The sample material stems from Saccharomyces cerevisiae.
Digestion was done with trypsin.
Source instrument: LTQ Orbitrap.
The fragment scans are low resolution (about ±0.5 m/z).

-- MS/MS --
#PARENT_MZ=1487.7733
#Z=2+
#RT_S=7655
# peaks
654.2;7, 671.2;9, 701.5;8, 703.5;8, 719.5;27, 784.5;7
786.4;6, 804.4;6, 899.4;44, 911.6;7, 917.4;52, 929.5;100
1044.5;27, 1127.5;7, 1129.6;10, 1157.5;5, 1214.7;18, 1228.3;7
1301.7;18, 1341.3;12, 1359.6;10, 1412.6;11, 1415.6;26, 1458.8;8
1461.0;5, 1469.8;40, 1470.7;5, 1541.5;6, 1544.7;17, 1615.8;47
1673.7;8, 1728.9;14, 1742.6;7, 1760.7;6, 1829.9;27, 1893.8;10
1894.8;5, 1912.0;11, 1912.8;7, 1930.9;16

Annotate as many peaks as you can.
y7: 719.5
y9 +PI: 929.5
y10 +D: 1044.5
y11 +L: 1157.5
y12 +G: 1214.7
y13 +S: 1301.7
y14 +N: 1415.6
y15 +E: 1544.7
y16 +A: 1615.8
y17 +L: 1728.9
y18 +T: 1829.9
b7: 703.5
b8 +T: 804.4
b9 +I: 917.4
b13: 1359.6
b16 +AEN: 1673.7
b17 +S: 1760.7
b19 +GL: 1930.9
y9-H2O: 911.6
y26-H2O 2+: 1341.3
b8-H2O: 786.4
b9-H2O: 899.4
b14-H2O: 1412.6

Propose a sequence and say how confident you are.
#1 GFAQALDTIPMTLAENSGLDPIGTLSTLK, probability 0.99

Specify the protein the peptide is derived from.
T-complex protein 1 subunit epsilon (CCT5, P40413), residues 471 to 499.

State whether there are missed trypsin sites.
No, none.

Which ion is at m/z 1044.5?
At m/z 1044.5: y10, corresponding to the last 10 residues (DPIGTLSTLK), charge 1+.

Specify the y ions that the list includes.
y7, y9, y10, y11, y12, y13, y14, y15, y16, y17 and y18.